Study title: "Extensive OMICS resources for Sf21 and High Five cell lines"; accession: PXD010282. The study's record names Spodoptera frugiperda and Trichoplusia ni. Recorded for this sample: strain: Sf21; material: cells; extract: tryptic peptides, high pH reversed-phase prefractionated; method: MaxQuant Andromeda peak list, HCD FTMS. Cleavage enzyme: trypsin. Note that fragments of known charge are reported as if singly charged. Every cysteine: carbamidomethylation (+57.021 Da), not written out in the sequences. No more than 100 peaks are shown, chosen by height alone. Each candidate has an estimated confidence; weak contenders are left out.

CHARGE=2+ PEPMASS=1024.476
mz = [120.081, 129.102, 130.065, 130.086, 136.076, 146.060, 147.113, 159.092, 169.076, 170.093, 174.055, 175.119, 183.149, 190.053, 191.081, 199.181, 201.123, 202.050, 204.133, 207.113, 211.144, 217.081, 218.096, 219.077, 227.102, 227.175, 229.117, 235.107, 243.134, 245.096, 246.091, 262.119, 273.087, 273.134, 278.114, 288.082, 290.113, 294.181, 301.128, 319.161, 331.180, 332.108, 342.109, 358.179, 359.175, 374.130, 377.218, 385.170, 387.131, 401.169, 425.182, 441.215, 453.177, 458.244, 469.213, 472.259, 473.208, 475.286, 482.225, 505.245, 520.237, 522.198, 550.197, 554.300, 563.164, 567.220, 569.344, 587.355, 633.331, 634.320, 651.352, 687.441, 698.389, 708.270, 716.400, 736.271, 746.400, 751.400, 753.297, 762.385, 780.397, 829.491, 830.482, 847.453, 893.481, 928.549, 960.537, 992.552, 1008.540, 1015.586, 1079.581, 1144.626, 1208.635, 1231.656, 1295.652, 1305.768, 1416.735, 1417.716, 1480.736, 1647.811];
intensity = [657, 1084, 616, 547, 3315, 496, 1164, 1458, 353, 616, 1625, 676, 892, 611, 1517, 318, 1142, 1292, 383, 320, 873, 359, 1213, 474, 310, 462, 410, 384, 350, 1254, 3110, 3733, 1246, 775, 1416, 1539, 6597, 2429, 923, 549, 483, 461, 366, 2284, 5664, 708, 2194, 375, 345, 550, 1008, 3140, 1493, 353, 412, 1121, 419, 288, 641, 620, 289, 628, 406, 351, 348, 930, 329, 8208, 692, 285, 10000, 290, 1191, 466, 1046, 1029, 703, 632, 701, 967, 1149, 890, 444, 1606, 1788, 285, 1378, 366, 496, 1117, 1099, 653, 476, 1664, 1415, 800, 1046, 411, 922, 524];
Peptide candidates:
1. W[+31.9898]AYNWSESVLEPIM[+15.9949]FK, probability 90%
Calculated monoisotopic mass: 2046.9397 Da
Matched intensity: 62%
Backbone bonds with an ion: 13 of 15
Peak assignments: 120.081 Imm-F; 129.102 y1-18; 130.086 y1-17; 136.076 Imm-Y; 147.113 y1; 159.092 Imm-W; 183.149 int(PI-28); 191.081 a1; 207.113 int(AY-28); 211.144 int(PI); 217.081 int(SE); 227.102 int(EP); 235.107 int(AY); 243.134 int(LE); 262.119 a2; 273.134 int(NW-28); 278.114 int(YN); 290.113 b2; 294.181 y2; 301.128 int(NW); 358.179 int(PIM[+15.9949]); 377.218 y3-64; 425.182 a3; 441.215 y3; 453.177 b3; 505.245 int(PIM[+15.9949]F); 550.197 b4-17; 554.300 y4; 567.220 b4; 587.355 y5-64; 634.320 y5-17; 651.352 y5; 716.400 y6-64; 736.271 b5-17; 753.297 b5; 762.385 y6-18; 780.397 y6; 893.481 y7; 928.549 y8-64; 992.552 y8; 1015.586 y9-64; 1079.581 y9; 1144.626 y10-64; 1231.656 y11-64; 1295.652 y11